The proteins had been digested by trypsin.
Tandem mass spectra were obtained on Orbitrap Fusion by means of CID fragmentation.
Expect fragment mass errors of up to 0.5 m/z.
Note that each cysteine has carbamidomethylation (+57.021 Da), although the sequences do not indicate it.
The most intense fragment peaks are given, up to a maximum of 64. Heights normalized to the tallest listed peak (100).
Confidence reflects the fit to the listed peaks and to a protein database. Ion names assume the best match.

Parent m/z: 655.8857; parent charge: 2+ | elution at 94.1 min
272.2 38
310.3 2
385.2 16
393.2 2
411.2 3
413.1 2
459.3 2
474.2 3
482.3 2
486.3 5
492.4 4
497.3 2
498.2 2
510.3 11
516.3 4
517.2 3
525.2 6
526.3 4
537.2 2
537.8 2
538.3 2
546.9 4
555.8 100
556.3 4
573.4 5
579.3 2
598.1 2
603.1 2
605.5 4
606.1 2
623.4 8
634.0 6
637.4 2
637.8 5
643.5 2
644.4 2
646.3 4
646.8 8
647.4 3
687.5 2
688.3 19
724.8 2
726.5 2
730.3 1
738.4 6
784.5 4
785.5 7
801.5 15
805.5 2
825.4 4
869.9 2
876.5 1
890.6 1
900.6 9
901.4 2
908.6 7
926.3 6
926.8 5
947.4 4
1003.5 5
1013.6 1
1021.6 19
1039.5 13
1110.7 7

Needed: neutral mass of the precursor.
The calculation (m/z − 1.00728) × 2 returns 1309.757 Da.

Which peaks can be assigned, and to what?
y2 +PR (272.2) | y3 +L (385.2) | y4 +T (486.3) | y5 +S (573.4) | y6 +D (688.3) | y7 +L (801.5) | y8 +V (900.6) | y10 +PI (1110.7) | y10++ (555.8) | b4 (411.2) | b5 +V (510.3) | b6 +L (623.4) | b7 +D (738.4) | b8 +S (825.4) | b9 +T (926.3) | b10 +L (1039.5) | y7-NH3 (784.5) | b4-H2O (393.2) | b5-H2O (492.4) | b6-H2O (605.5) | b9-H2O (908.6) | b10-H2O (1021.6) | prec-H2O++ (646.8) | y8 isotope (901.4)

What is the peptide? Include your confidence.
SLPIVLDSTLPR
Match confidence: 99%
Alternative assignments: none

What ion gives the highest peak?
Identity of m/z 555.8: y10++ - the last 10 residues (PIVLDSTLPR), charge 2+.